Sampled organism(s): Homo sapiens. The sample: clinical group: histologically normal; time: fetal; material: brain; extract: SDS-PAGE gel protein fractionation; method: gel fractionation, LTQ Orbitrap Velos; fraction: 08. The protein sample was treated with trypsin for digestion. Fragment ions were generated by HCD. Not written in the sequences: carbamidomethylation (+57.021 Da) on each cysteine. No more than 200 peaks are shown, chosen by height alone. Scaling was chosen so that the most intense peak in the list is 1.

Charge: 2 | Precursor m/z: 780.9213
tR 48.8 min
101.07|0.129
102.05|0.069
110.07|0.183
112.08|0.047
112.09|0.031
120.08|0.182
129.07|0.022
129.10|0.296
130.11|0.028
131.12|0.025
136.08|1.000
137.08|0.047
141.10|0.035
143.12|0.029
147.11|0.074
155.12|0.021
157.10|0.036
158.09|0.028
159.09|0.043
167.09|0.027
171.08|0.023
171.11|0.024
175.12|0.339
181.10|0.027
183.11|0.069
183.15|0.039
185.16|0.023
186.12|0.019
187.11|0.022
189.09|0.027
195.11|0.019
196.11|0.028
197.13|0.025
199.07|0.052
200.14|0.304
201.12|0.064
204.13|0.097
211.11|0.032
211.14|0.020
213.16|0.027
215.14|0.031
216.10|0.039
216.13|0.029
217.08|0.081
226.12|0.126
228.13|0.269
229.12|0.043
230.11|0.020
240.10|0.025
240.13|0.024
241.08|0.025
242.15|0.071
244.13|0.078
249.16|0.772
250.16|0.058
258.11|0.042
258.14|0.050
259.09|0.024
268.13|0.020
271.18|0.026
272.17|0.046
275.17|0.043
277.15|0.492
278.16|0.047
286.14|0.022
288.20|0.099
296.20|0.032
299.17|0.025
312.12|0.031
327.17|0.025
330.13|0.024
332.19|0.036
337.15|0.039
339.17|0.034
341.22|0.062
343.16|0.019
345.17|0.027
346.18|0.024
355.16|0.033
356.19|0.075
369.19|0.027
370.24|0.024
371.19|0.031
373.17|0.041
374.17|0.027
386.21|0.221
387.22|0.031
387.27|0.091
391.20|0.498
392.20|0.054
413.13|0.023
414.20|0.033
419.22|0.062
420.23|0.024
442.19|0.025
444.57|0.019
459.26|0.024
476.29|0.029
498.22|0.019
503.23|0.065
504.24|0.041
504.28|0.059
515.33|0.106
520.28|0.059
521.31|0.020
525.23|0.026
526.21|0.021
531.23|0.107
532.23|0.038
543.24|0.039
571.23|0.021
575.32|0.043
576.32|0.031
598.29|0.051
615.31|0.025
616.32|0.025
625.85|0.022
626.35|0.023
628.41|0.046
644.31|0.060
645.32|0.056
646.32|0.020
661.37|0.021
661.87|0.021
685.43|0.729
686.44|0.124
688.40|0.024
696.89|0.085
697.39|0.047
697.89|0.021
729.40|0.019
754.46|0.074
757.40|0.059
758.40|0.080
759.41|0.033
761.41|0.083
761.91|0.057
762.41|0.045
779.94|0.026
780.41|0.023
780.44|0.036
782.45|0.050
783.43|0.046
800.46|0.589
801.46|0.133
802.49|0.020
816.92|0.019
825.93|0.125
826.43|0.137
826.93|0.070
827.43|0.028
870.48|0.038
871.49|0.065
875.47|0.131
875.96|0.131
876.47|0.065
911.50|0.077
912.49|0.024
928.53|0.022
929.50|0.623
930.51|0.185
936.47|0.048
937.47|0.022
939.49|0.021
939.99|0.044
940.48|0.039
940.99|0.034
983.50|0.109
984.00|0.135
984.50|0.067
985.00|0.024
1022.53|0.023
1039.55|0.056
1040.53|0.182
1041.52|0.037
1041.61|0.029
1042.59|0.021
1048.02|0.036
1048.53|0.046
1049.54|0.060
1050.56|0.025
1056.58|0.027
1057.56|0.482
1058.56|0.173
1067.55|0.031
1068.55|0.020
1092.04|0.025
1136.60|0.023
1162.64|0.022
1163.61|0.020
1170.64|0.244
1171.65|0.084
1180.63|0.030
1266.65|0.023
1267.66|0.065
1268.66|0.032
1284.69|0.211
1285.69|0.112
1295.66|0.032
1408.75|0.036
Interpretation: YLNLQEN(deam)GIQVIR
Confidence: 0.99
Formula: C69H113N19O22 | Calculated mass: 1559.8308 Da | Mass error: -1.7 ppm | Matched intensity: 59% | Backbone bonds with an ion: 11 of 12 | Protein: Leucine-rich repeat-containing protein 4B (LRRC4B, Q9NT99) | Protein positions: 90-102
Interpreted peaks: 101.07 (imm Q), 102.05 (imm E), 112.09 (imm R-NH3), 136.08 (imm Y), 137.08 (imm Y M+1), 143.12 (internal-GI-CO), 158.09 (y1-NH3+), 171.11 (internal-GI), 175.12 (y1+), 185.16 (internal-VI-CO), 200.14 (internal-LN-CO), 213.16 (internal-VI), 228.13 (internal-LN), 230.11 (internal-QE-CO), 240.10 (internal-QE-H2O), 242.15 (internal-LQ), 249.16 (a2+), 250.16 (a2+ M+1), 258.11 (internal-QE), 271.18 (y2-NH3+), 277.15 (b2+), 278.16 (b2+ M+1), 286.14 (internal-N(deam)GI), 288.20 (y2+), 299.17 (internal-GIQ), 341.22 (internal-LNL), 356.19 (internal-NLQ), 370.24 (y3-NH3+), 371.19 (internal-LQE), 387.27 (y3+), 391.20 (b3+), 392.20 (b3+ M+1), 414.20 (internal-N(deam)GIQ), 476.29 (a4+), 504.28 (b4+), 515.33 (y4+), 520.28 (y9-H2O++), 615.31 (b5-NH3+), 628.41 (y5+), 685.43 (y6+), 686.44 (y6+ M+1), 783.43 (y7-NH3+), 800.46 (y7+), 801.46 (y7+ M+1), 911.50 (y8-H2O+), 929.50 (y8+), 930.51 (y8+ M+1), 1039.55 (y9-H2O+), 1040.53 (y9-NH3+), 1057.56 (y9+), 1058.56 (y9+ M+1), 1170.64 (y10+), 1171.65 (y10+ M+1), 1267.66 (y11-NH3+), 1268.66 (y11-NH3+ M+1), 1284.69 (y11+), 1285.69 (y11+ M+1)